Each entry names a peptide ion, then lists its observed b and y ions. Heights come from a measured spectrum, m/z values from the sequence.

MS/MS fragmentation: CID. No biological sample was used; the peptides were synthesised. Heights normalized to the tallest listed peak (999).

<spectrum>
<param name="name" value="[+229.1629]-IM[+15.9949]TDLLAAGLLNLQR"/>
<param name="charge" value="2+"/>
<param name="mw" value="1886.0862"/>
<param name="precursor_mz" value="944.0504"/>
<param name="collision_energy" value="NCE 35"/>
<mz_values>343.254 490.290 530.305 534.830 643.389 706.364 756.473 813.494 819.448 884.531 932.532 955.568 1003.570 1068.652 1074.607 1131.628 1181.736 1244.712 1296.763 1357.796 1397.811 1544.846 1712.982</mz_values>
<intensity_values>368 53 158 105 473 631 210 631 263 473 158 421 210 368 210 105 999 105 158 105 210 53 53</intensity_values>
<ann>"b1" "b2" "y4" "y10++" "y5" "b4" "y6" "y7" "b5" "y8" "b6" "y9" "b7" "y10" "b8" "b9" "y11" "b10" "y12" "b11" "y13" "y14" "b14"</ann>
</spectrum>

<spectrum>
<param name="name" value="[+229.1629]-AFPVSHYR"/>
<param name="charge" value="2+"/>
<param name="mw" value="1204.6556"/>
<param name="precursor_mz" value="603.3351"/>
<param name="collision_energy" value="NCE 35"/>
<mz_values>175.119 281.640 301.207 331.174 338.182 379.701 434.748 448.276 453.235 475.241 516.279 545.328 562.273 644.397 661.342 731.429 758.394 868.488 905.463 1031.551</mz_values>
<intensity_values>100 30 500 20 70 30 360 599 60 90 330 110 240 340 60 340 999 290 579 280</intensity_values>
<ann>"y1" "y4++" "b1" "y5++" "y2" "y6++" "b6++" "b2" "y7++" "y3" "b7++" "b3" "y4" "b4" "y5" "b5" "y6" "b6" "y7" "b7"</ann>
</spectrum>

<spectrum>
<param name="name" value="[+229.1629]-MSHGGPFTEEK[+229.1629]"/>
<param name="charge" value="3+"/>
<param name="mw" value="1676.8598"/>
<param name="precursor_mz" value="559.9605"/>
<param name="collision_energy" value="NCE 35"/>
<mz_values>188.642 293.154 321.665 350.176 361.211 376.276 398.702 441.742 448.243 472.237 490.269 505.318 518.779 522.760 547.290 585.302 587.282 615.819 634.361 642.323 651.803 659.335 699.345 735.409 882.477 943.466 979.530 1093.573</mz_values>
<intensity_values>27 80 146 546 40 959 186 80 186 853 546 946 240 386 466 506 666 146 826 333 613 80 666 999 120 67 67 27</intensity_values>
<ann>"y1++" "b3++" "b4++" "b5++" "b1" "y1" "b6++" "y5++" "b2" "b7++" "y6++" "y2" "y7++" "b8++" "y8++" "b3" "b9++" "y9++" "y3" "b4" "b10++" "y10++" "b5" "y4" "y5" "b7" "y6" "y8"</ann>
</spectrum>

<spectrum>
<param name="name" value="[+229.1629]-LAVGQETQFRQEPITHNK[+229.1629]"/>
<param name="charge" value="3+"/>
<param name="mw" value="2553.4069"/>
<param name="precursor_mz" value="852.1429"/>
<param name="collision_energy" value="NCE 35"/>
<mz_values>314.192 343.254 364.716 376.276 414.291 469.785 490.319 513.360 570.381 598.335 627.378 676.386 680.383 698.440 728.425 744.412 749.920 808.933 813.949 827.482 841.509 857.460 864.473 914.002 928.530 938.562 964.526 993.024 1021.534 1033.055 1056.589 1067.605 1071.069 1090.077 1106.587 1195.663 1203.657 1359.758 1487.817 1616.859 1826.996 1928.044</mz_values>
<intensity_values>20 190 20 130 240 110 160 230 40 20 180 90 250 80 200 140 90 999 50 250 40 40 380 130 60 500 130 40 659 140 60 70 420 120 739 70 110 10 10 50 20 10</intensity_values>
<ann>"y3++" "b1" "y4++" "y1" "b2" "y6++" "y2" "b3" "b4" "y8++" "y3" "y9++" "b10++" "b5" "y4" "b11++" "y10++" "b12++" "y11++" "b6" "y5" "b13++" "y12++" "b14++" "b7" "y6" "b15++" "y14++" "y15++" "b16++" "b8" "y7" "y16++" "b17++" "y17++" "y8" "b9" "b10" "b11" "b12" "b14" "b15"</ann>
</spectrum>

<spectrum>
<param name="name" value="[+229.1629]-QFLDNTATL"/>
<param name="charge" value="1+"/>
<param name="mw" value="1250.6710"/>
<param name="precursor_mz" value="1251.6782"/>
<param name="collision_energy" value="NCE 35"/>
<mz_values>358.229 505.297 618.381 733.408 847.451 894.457 948.499 1019.536 1120.584</mz_values>
<intensity_values>40 140 170 999 320 10 440 639 689</intensity_values>
<ann>"b1" "b2" "b3" "b4" "b5" "y8" "b6" "b7" "b8"</ann>
</spectrum>

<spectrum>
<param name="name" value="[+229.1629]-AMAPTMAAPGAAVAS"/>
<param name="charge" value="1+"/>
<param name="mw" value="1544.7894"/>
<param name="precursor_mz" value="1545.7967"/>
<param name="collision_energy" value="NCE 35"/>
<mz_values>432.248 475.251 503.285 572.304 600.338 643.341 701.385 832.426 903.463 946.466 974.500 1043.519 1071.553 1114.556 1128.574 1199.611 1270.649 1369.717 1440.754</mz_values>
<intensity_values>20 20 130 60 10 20 100 230 519 50 999 50 10 20 60 180 220 290 320</intensity_values>
<ann>"b2" "y6" "b3" "y7" "b4" "y8" "b5" "b6" "b7" "y11" "b8" "y12" "b9" "y13" "b10" "b11" "b12" "b13" "b14"</ann>
</spectrum>

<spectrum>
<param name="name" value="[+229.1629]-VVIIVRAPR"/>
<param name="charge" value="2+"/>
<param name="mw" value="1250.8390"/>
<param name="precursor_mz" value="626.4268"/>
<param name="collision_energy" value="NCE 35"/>
<mz_values>272.172 329.239 343.209 428.307 455.326 462.311 490.845 499.310 539.371 541.391 598.378 654.475 711.462 753.544 824.547 909.645 923.615 980.682 1077.735</mz_values>
<intensity_values>182 818 454 590 545 136 272 272 318 726 999 409 454 272 409 681 863 227 772</intensity_values>
<ann>"y2" "b1" "y3" "b2" "b6++" "y8++" "b7++" "y4" "b8++" "b3" "y5" "b4" "y6" "b5" "y7" "b6" "y8" "b7" "b8"</ann>
</spectrum>

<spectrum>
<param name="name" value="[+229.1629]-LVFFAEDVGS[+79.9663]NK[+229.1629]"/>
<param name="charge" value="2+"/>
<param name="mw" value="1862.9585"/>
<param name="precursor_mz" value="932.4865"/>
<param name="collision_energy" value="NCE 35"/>
<mz_values>343.254 376.276 442.323 464.721 490.319 529.242 564.760 589.391 638.295 657.317 714.339 736.460 761.363 807.497 813.407 936.539 1051.566 1057.476 1128.514 1150.635 1207.656 1275.582 1374.654 1422.650 1488.697 1521.719</mz_values>
<intensity_values>200 989 320 60 380 400 20 370 70 280 170 410 130 420 799 150 999 689 200 440 90 110 30 130 390 120</intensity_values>
<ann>"b1" "y1" "b2" "y6++" "y2" "y7++" "y8++" "b3" "y9++" "y3" "y4" "b4" "y11++" "b5" "y5" "b6" "b7" "y7" "y8" "b8" "b9" "y9" "b10" "y10" "b11" "y11"</ann>
</spectrum>

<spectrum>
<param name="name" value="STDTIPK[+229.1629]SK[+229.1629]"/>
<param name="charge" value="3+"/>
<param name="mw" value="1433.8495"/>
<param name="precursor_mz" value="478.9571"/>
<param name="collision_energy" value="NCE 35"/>
<mz_values>376.276 405.162 410.786 459.313 463.308 515.855 518.246 566.379 623.892</mz_values>
<intensity_values>20 10 20 999 20 30 130 20 60</intensity_values>
<ann>"y1" "b4" "y3++" "y4++" "y2" "y5++" "b5" "y6++" "y7++"</ann>
</spectrum>

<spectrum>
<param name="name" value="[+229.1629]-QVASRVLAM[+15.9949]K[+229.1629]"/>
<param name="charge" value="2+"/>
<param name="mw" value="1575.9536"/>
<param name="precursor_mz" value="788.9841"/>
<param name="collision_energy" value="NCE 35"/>
<mz_values>358.229 376.276 403.754 457.297 492.314 523.311 525.321 528.334 560.839 594.348 601.350 610.373 615.366 707.432 771.467 806.501 870.536 962.602 983.620 1049.634 1054.657 1120.671 1201.693 1219.739</mz_values>
<intensity_values>220 539 30 110 60 130 30 180 50 200 120 130 40 190 999 80 120 40 290 60 250 100 230 250</intensity_values>
<ann>"b1" "y1" "y5++" "b2" "b7++" "y2" "y7++" "b3" "y8++" "y3" "b9++" "y9++" "b4" "y4" "b5" "y5" "b6" "y6" "b7" "y7" "b8" "y8" "b9" "y9"</ann>
</spectrum>

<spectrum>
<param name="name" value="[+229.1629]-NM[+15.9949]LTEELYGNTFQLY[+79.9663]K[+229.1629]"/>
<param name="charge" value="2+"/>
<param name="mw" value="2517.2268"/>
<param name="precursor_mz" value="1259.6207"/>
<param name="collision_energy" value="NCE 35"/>
<mz_values>376.276 491.249 604.333 619.305 640.318 705.380 721.850 732.389 778.392 834.423 842.913 860.448 907.434 957.958 963.465 1007.516 1014.500 1076.550 1088.018 1108.564 1222.607 1239.613 1279.629 1296.634 1410.677 1442.692 1511.725 1555.776 1658.793 1684.818 1786.852 1813.861 1899.936 1914.909</mz_values>
<intensity_values>659 170 230 420 20 120 50 559 30 330 200 70 40 30 519 559 310 769 90 430 410 759 999 210 210 729 110 370 130 80 210 60 140 420</intensity_values>
<ann>"y1" "b2" "b3" "y2" "y8++" "b4" "y9++" "y3" "y10++" "b5" "y11++" "y4" "y12++" "y13++" "b6" "y5" "y14++" "b7" "y15++" "y6" "y7" "b8" "y8" "b9" "b10" "y9" "b11" "y10" "b12" "y11" "b13" "y12" "b14" "y13"</ann>
</spectrum>

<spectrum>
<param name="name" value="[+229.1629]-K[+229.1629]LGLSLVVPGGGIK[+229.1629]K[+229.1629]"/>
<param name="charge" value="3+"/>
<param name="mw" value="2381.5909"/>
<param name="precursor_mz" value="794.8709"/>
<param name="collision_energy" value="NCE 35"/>
<mz_values>376.276 379.270 435.812 452.323 479.328 480.834 509.345 535.871 557.871 585.405 587.428 607.405 634.939 656.939 683.465 700.512 711.976 713.482 733.534 740.487 756.997 757.534 768.997 825.540 842.050 846.618 870.618 898.592 903.639 957.650 960.661 1004.169 1017.682 1070.734 1114.735 1169.802 1213.803 1268.871 1312.872</mz_values>
<intensity_values>50 20 50 20 280 30 10 340 529 749 60 120 539 20 10 30 10 20 50 20 20 40 10 10 30 10 20 30 30 90 60 50 60 60 999 120 80 190 20</intensity_values>
<ann>"y1" "b3++" "b4++" "y4++" "b5++" "y5++" "y6++" "b6++" "y7++" "b7++" "b1" "y8++" "b8++" "y9++" "b9++" "b2" "b10++" "y10++" "y2" "b11++" "y11++" "b3" "b12++" "b13++" "y13++" "y3" "b4" "y14++" "y4" "b5" "y5" "b14++" "y6" "b6" "y7" "b7" "y8" "b8" "y9"</ann>
</spectrum>

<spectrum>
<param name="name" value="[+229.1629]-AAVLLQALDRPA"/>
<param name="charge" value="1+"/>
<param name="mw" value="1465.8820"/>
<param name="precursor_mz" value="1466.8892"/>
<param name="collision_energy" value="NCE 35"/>
<mz_values>471.313 584.397 642.357 697.481 770.416 825.540 883.500 896.577 996.584 1009.661 1095.652 1124.688 1166.689 1280.789 1377.842</mz_values>
<intensity_values>190 260 30 320 20 450 20 450 30 340 20 999 30 629 100</intensity_values>
<ann>"b3" "b4" "y6" "b5" "y7" "b6" "y8" "b7" "y9" "b8" "y10" "b9" "y11" "b10" "b11"</ann>
</spectrum>